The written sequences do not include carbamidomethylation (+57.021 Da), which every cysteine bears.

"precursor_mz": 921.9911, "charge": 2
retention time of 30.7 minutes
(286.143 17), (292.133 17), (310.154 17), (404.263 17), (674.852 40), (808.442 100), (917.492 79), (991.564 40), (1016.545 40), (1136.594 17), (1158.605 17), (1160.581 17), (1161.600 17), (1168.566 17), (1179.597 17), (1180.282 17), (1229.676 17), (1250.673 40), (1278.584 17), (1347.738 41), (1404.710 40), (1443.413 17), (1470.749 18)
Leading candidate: DLPLGPAYVPQAFTPTR
Chance of being right: 0.90
Chemical formula: C86H131N21O24 | Share of listed intensity explained: 37% | Cleavages seen: 6 of 16 | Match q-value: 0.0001
Assigned peaks: 917.492 [y8], 1016.545 [y9], 1179.597 [y10], 1250.673 [y11], 1404.710 [y13], 1470.749 [b14], 1161.600 [y10-H2O]

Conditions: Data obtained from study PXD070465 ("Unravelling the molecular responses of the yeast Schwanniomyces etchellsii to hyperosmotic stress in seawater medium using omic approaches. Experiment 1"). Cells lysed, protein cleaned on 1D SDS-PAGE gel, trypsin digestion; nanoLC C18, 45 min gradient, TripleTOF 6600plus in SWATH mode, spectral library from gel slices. Enzyme used for proteolysis: trypsin. The measurements were made on TripleTOF 6600+.